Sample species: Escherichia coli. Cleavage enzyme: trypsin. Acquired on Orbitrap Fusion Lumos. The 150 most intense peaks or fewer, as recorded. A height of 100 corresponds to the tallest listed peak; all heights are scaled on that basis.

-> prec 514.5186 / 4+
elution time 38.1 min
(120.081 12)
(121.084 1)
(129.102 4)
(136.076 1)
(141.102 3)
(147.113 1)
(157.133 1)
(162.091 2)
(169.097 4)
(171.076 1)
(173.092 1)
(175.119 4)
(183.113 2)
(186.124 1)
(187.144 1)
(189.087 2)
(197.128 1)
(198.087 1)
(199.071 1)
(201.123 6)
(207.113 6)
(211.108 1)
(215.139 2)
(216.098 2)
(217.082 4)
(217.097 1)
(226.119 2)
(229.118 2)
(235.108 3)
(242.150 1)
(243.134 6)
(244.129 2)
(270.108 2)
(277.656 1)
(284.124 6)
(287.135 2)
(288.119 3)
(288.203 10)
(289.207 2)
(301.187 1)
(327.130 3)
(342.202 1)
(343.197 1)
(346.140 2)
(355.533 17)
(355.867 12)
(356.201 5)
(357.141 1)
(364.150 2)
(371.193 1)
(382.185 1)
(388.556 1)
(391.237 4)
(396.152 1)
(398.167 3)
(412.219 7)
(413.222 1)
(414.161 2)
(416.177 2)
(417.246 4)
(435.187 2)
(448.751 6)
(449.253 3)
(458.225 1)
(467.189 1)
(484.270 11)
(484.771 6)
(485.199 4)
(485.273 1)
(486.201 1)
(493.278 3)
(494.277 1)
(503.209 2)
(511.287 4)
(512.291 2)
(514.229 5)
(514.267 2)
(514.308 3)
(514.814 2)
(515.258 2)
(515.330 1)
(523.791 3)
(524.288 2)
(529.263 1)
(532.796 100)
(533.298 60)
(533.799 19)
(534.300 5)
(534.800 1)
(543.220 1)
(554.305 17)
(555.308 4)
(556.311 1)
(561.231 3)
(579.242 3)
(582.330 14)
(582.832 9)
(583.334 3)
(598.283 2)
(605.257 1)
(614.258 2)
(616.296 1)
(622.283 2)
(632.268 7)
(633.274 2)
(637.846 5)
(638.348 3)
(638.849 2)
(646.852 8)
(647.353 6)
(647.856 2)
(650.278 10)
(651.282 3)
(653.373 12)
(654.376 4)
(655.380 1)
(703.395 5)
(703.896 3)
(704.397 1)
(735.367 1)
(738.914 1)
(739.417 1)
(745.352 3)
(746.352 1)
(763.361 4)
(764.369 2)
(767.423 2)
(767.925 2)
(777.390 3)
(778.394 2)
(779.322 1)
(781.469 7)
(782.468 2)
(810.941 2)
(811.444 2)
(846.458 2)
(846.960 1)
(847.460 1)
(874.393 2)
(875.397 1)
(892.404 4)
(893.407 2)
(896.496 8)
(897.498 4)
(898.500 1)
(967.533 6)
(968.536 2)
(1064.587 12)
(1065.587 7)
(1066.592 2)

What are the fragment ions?
* 532.796 = y9 2+
* 533.298 = y9 2+ isotope
* 533.799 = y9 2+ 2nd isotope
* 355.533 = y9 3+
* 554.305 = y4
* 582.330 = y10 2+
* 653.373 = y5
* 355.867 = y9 3+ isotope
* 120.081 = imm(F)
* 1064.587 = y9
* 484.270 = y8 2+
* 650.278 = b7
* 288.203 = y2
* 582.832 = y10 2+ isotope
* 896.496 = y7
* 646.852 = y11 2+
* 781.469 = y6
* 632.268 = b7-H2O
* 1065.587 = y9 isotope
* 412.219 = internal PADK
* 284.124 = internal PAD
* 201.123 = internal EV-CO
* 448.751 = y7 2+
* 647.353 = y11 2+ isotope
* 967.533 = y8
* 207.113 = a2
* 484.771 = y8 2+ isotope
* 243.134 = internal IE
* 534.300 = y9 2+ 3rd isotope
* 637.846 = y11-H2O 2+
* 356.201 = y9 3+ 2nd isotope
* 703.395 = y12 2+
* 654.376 = y5 isotope
* 763.361 = b8
* 555.308 = y4 isotope
* 417.246 = y3
* 892.404 = b9
* 511.287 = internal PADKV
* 175.119 = y1
* 217.082 = internal SE
* 897.498 = y7 isotope
* 391.237 = y6 2+
* 169.097 = internal PA
* 449.253 = y7 2+ isotope
* 523.791 = y9-H2O 2+
* 235.108 = b2
* 638.348 = y11-H2O 2+ isotope
* 651.282 = b7 isotope
* 141.102 = internal PA-CO
* 583.334 = y10 2+ 2nd isotope
* 288.119 = internal SEA
* 745.352 = b8-H2O
* 579.242 = b6
* 561.231 = b6-H2O
* 703.896 = y12 2+ isotope
* 968.536 = y8 isotope
* 633.274 = b7-H2O isotope
* 767.423 = y14 2+
* 524.288 = y9-H2O 2+ isotope
* 189.087 = internal SE-CO
* 244.129 = internal DK
* 846.458 = y16 2+
* 782.468 = y6 isotope
* 893.407 = b9 isotope
* 1066.592 = y9 2nd isotope
* 287.135 = internal ASGA
* 435.187 = b4
* 346.140 = b3-H2O
* 764.369 = b8 isotope
* 622.283 = a7
* 811.444 = y15 2+ isotope
* 874.393 = b9-H2O
* 216.098 = internal ASG
* 647.856 = y11 2+ 2nd isotope
* 810.941 = y15 2+
* 215.139 = internal IE-CO
* 767.925 = y14 2+ isotope
* 512.291 = internal PADKV isotope
* 638.849 = y11-H2O 2+ 2nd isotope
* 289.207 = y2 isotope
* 270.108 = internal SEA-H2O
* 364.150 = b3
* 229.118 = internal EV
* 217.097 = b2-H2O
* 485.273 = y8 2+ 2nd isotope
* 846.960 = y16 2+ isotope
* 277.656 = y4 2+
* 704.397 = y12 2+ 2nd isotope
* 875.397 = b9-H2O isotope
* 371.193 = internal GAIE
* 413.222 = internal PADK isotope
* 738.914 = y13 2+
* 735.367 = a8
* 388.556 = y10 3+
* 197.128 = internal VP
* 556.311 = y4 2nd isotope
* 121.084 = imm(F) isotope
* 343.197 = internal DKV
* 199.071 = internal SE-H2O
* 211.108 = internal EV-H2O
* 198.087 = internal ASG-H2O
* 898.500 = y7 2nd isotope
* 847.460 = y16 2+ 2nd isotope
* 242.150 = internal GAI
* 342.202 = internal IEV
* 655.380 = y5 2nd isotope
* 746.352 = b8-H2O isotope
* 739.417 = y13 2+ isotope

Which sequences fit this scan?
#1 FSEASGAIEVPADKVHELR (99%)

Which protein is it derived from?
Flagellar M-ring protein (fliF, P25798), residues 76 to 94.